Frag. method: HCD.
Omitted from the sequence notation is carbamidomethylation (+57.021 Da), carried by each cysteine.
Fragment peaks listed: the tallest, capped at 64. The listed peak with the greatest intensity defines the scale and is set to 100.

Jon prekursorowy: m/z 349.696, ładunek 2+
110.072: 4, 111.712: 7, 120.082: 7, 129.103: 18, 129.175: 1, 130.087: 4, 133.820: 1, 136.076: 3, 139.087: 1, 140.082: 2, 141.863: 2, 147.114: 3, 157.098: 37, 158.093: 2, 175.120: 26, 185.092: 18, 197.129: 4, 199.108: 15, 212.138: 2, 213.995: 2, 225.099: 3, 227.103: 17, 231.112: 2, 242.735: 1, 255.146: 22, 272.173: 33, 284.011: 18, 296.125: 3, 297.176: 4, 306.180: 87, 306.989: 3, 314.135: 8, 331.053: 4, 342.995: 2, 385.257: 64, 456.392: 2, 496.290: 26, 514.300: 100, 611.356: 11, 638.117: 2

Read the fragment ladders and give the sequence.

The precursor m/z of 349.696 at charge 2+ translates to a neutral mass of 697.377 Da.

y series from the C-terminal end, starting value H2O + H+ (19.018):
y1 175.120: +156.102 = R
y2 272.173: +97.053 = P
y3 385.257: +113.084 = L/I
y4 514.300: +129.043 = E
y5 611.356: +97.056 = P
Beyond the last y ion, up to the whole peptide (MH+): 87.03 = S

Reading the b ions from the N-terminus, with a proton (1.007) as the start:
b2 185.092: +184.085 = a gap that may be P + S (this step gives no order)
b3 314.135: +129.043 = E
Spacing between the final b ion and MH+ minus water: 366.24 = a gap that this step does not resolve

The sequence assigned to this spectrum is SPELPR, and its computed mass is 697.376 Da. These steps cannot tell L from I.

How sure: 0.99
Peak labels:
- 157.098: a(2)
- 158.093: y(1)-NH3
- 175.120: y(1)
- 185.092: b(2)
- 199.108: internal PE-CO
- 227.103: internal PE
- 255.146: y(2)-NH3
- 272.173: y(2)
- 296.125: b(3)-H2O
- 297.176: y(5)-H2O(2+)
- 306.180: y(5)(2+)
- 314.135: b(3)
- 385.257: y(3)
- 496.290: y(4)-H2O
- 514.300: y(4)
- 611.356: y(5)